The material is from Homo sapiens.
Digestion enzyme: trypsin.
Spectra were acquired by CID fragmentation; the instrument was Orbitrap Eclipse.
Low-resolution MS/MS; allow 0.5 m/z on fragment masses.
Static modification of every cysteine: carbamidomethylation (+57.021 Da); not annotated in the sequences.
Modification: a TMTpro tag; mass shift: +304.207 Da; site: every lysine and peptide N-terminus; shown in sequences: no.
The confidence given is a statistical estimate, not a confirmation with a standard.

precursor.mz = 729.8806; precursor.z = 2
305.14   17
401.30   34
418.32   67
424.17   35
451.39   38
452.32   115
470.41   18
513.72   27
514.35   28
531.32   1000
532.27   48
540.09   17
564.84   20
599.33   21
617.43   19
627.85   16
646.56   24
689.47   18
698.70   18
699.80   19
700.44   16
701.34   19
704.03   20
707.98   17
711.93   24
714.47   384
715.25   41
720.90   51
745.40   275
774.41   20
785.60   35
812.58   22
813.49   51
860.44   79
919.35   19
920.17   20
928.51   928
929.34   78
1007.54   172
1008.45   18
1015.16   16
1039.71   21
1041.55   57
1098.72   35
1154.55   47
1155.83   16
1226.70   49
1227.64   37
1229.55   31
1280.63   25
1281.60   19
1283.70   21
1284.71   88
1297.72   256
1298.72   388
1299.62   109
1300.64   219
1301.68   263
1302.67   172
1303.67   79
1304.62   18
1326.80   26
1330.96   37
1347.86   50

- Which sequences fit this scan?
  - FFDVDIGGER [very strong]

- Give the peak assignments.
  * 418.32 = y(4)
* 531.32 = y(5) +I
* 745.40 = y(7) +VD
* 860.44 = y(8) +D
* 1007.54 = y(9) +F
* 452.32 = b(1) +F
* 599.33 = b(2) +F
* 714.47 = b(3) +D
* 813.49 = b(4) +V
* 928.51 = b(5) +D
* 1041.55 = b(6) +I
* 1098.72 = b(7) +G
* 1284.71 = b(9) +GE
* 401.30 = y(4)-NH3
* 514.35 = y(5)-NH3
* 785.60 = a(4)
* 720.90 = prec-H2O++
* 532.27 = y(5) isotope
* 929.34 = b(5) isotope
* 1008.45 = y(9) isotope

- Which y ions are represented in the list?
  y4, y5, y7, y8 and y9.

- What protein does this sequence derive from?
  Peptidyl-prolyl cis-trans isomerase D (PPID, Q08752), residues 19 to 28.

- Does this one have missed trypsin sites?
  None present.